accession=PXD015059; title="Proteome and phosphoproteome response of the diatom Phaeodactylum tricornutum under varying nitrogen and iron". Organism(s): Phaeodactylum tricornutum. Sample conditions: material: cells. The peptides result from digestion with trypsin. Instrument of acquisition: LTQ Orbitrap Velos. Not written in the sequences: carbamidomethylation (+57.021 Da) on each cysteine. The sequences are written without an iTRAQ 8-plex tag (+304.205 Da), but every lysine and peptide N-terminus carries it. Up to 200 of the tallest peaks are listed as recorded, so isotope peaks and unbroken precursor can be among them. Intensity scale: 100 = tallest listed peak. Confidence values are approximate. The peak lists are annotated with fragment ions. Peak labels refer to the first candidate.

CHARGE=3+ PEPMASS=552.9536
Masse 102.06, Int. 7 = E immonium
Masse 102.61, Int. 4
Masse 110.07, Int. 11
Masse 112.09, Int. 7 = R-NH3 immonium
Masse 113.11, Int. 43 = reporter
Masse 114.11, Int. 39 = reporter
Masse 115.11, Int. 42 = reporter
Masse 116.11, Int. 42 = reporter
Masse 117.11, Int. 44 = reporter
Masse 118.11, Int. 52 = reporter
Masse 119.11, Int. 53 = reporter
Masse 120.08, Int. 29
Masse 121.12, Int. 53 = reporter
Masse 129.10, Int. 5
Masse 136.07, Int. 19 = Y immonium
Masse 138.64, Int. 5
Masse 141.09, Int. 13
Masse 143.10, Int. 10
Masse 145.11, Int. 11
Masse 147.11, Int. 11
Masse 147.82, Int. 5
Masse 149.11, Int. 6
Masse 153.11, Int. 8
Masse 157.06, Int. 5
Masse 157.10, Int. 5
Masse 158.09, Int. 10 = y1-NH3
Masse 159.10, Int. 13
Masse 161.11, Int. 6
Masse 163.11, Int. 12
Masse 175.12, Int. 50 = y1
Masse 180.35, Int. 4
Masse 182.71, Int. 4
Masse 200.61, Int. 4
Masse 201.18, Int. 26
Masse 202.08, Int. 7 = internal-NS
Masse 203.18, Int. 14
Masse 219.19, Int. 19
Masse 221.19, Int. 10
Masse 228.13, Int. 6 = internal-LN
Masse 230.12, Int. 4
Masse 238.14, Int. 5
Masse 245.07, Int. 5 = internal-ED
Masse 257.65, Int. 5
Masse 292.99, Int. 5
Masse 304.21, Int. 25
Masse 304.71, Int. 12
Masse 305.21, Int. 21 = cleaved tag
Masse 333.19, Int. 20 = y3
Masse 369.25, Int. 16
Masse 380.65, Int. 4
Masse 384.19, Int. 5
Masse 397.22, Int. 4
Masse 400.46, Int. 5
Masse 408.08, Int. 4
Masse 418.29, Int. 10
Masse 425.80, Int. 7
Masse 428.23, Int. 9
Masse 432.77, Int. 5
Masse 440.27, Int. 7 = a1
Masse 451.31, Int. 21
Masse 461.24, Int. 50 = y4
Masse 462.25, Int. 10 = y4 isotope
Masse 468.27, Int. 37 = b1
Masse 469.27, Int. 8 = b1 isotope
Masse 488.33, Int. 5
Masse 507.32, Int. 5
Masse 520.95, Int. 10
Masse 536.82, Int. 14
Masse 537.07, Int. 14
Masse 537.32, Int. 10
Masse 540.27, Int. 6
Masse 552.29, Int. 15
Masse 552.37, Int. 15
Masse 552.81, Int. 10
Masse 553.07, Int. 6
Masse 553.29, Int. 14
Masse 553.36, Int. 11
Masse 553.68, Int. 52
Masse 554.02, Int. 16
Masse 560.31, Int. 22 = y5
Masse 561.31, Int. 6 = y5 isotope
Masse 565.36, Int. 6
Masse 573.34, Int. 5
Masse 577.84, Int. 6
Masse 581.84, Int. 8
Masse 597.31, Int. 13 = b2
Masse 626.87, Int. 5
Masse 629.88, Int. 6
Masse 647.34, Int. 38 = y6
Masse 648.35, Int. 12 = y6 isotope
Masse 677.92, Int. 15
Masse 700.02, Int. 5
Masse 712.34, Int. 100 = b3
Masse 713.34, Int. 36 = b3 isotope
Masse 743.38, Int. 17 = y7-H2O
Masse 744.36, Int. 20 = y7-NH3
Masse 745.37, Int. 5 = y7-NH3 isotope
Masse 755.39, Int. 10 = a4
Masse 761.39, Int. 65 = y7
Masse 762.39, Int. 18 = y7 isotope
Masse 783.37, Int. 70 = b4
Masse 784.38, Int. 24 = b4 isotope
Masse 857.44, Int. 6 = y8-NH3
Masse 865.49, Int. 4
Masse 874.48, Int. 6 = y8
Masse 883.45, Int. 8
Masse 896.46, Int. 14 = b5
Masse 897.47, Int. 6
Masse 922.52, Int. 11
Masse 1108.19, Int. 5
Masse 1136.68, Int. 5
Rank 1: YEDALNSVQSAR, 99%
Formula: C63[13C]7H113N20[15N]O25
Theoretical neutral mass: 1655.8422 Da
Share of listed intensity explained: 62%
Bond coverage: 10 of 11
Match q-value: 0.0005
Source protein: 60 kDa chaperonin (PTTT1_LOCUS29181, A0A8J9X3L6)
Species: Phaeodactylum tricornutum
Order not fixed by the main ion series: S10-A11